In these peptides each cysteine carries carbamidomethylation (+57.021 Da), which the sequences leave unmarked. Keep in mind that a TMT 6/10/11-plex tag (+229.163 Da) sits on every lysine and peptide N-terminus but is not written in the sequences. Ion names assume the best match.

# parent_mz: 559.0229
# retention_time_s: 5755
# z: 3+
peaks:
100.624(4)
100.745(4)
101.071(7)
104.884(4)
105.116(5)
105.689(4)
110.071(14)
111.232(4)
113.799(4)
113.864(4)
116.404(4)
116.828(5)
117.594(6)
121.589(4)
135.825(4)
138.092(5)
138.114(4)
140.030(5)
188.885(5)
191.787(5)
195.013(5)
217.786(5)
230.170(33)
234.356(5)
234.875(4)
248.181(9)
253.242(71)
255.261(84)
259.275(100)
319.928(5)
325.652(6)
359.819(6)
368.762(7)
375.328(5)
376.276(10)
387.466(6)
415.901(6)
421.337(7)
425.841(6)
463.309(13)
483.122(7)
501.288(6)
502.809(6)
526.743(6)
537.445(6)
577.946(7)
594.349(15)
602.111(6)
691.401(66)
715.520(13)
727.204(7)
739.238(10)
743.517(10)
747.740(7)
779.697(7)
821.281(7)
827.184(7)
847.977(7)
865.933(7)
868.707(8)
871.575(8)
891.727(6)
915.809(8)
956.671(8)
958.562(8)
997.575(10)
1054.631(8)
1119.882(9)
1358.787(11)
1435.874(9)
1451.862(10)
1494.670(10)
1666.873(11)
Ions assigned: y4 = 691.401, tag ion = 230.170, y3 = 594.349, y2 = 463.309, a3 = 715.520, b3 = 743.517, y1 = 376.276, b4 = 871.575, immonium Q = 101.071
First choice: KGVQLPMSK
Estimated confidence: confident
Next best: -
Chemical formula: C67[13C]12H138N15[15N]3O18S; Calculated mass: 1674.0471 Da; Share of listed intensity explained: 21%; Bond coverage: 6 of 8; From protein: Alpha-aminoadipic semialdehyde synthase (MGAL_10B066586, A0A8B6BGG4)

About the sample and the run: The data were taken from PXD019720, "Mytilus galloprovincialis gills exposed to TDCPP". The sample analysed here came from Mytilus galloprovincialis. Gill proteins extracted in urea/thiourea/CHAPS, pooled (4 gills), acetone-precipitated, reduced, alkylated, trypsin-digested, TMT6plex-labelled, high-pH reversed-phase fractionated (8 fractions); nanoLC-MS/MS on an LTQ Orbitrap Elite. Recorded for this sample: run type: fraction series; material: gills; mixed conditions: control, solvent control (acetone) and TDCPP 10 µg/L at 7 and 28 days; extract: high pH reversed-phase peptide fraction; fraction: fraction 8. Protein digestion was performed with trypsin. MS used: LTQ Orbitrap Elite.